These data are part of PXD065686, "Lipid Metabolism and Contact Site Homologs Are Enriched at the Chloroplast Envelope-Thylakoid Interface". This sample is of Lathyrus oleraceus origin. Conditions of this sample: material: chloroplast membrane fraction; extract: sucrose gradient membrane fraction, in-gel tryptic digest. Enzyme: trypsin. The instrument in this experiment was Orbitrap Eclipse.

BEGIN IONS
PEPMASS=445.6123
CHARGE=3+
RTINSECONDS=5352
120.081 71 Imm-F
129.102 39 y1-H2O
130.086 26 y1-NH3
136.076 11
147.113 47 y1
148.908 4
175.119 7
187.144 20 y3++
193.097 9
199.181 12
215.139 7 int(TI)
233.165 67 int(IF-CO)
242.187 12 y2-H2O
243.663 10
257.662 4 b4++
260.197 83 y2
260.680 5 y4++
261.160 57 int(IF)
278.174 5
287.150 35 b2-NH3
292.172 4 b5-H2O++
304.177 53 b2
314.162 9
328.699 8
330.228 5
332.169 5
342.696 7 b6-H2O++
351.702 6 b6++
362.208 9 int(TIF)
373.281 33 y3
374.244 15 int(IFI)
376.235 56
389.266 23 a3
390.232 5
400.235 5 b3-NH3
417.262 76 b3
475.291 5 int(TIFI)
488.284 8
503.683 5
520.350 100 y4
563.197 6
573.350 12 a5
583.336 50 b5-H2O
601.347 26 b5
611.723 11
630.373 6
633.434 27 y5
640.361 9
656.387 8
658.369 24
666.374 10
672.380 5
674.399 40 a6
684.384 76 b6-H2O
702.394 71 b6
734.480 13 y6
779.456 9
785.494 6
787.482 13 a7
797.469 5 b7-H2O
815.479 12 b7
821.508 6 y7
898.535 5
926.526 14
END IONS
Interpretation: FRIPSTIFIIK
Confidence: 0.99
Modified residues: none | Precursor mass error: +2.2 ppm | Share of listed intensity explained: 81% | Bond coverage: 9 of 10 | Protein's organism: Pisum sativum | Neutral mass: 1333.815 Da | Residues the ladder does not order: F1-R2